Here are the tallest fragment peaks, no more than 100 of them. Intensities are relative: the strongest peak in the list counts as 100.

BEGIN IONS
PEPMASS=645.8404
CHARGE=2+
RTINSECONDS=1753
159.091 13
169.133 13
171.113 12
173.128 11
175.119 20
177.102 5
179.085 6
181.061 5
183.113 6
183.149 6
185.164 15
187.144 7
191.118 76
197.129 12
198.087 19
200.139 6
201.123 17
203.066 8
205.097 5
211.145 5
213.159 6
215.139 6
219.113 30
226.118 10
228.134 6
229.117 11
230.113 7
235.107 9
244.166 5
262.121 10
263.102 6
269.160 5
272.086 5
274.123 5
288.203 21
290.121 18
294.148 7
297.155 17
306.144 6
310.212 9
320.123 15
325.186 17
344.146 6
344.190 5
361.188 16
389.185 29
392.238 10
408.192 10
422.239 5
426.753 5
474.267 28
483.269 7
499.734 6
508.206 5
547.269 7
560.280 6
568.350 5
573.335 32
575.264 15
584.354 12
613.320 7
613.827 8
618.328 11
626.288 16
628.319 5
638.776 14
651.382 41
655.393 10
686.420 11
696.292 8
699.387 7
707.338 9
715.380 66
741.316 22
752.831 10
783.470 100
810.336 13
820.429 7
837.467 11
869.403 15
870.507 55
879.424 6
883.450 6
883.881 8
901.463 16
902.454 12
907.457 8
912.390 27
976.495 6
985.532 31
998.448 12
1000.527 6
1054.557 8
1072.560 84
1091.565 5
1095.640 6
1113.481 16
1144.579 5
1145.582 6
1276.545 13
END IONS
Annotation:
175.119 → y1
288.203 → y2
474.267 → y4
573.335 → y5
686.420 → y6
783.470 → y7
392.238 → y7^2+
870.507 → y8
985.532 → y9
1072.560 → y10
219.113 → b2
306.144 → b3
508.206 → b5
426.753 → y8-H2O^2+
1054.557 → y10-H2O
191.118 → a2
310.212 → PIV internal
Peptide call: AFSDSPIVGEIR
Confidence: 0.99
Error: +3.6 ppm | Matched intensity: 37% | Bonds covered: 9 of 11 | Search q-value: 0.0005 | Residues whose order the peaks leave open: A1-F2, G9-E10

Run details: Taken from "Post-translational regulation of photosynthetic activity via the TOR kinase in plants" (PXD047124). Sample from Nicotiana benthamiana. The sample: material: leaf; treatment: biotin labelling; time: 30 min; extract: streptavidin enrichment of biotinylated proteins. Protease for the digest: trypsin. MS2 spectra: HCD, acquired on Q Exactive.